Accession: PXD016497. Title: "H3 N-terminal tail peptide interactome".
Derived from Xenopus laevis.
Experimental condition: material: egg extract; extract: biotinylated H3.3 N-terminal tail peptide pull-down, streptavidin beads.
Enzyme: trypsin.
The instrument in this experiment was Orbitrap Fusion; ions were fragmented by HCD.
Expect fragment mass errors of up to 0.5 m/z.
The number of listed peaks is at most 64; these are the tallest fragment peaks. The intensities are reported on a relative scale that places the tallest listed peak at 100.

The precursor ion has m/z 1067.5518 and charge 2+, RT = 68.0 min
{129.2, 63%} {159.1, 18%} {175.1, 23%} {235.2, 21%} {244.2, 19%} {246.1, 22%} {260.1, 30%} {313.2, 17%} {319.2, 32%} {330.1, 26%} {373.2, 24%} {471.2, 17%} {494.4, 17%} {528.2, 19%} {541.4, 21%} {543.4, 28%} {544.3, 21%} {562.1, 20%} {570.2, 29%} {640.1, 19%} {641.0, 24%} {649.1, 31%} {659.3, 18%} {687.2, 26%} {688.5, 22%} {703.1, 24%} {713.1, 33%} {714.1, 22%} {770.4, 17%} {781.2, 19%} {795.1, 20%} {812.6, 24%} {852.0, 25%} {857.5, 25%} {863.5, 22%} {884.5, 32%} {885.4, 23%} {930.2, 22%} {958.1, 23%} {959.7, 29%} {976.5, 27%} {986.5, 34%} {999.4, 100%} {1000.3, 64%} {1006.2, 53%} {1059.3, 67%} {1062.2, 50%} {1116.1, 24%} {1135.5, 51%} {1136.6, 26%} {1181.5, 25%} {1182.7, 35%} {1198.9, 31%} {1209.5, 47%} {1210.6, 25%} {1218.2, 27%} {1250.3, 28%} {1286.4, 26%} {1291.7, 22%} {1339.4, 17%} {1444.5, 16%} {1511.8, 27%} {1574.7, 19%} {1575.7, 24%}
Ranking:
1. RNVTVQADDPISFMQLTAK | 99%
Calculated monoisotopic mass: 2133.0888 Da; Error: +0.1 ppm; Intensity explained: 35%; Bond coverage: 9 of 18; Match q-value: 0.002; Precursor neutral mass: 2133.089 Da
Fragment ions: {"129.2": "a1 or y1-18", "319.2": "y3", "471.2": "b4", "570.2": "b5", "649.1": "b12^2", "852.0": "b15^2", "884.5": "b8", "885.4": "b8 iso1", "999.4": "b9", "1000.3": "b9 iso1", "1059.3": "parent-17^2", "1135.5": "y10", "1136.6": "y10 iso1", "1209.5": "b11", "1210.6": "b11 iso1", "1574.7": "b14"}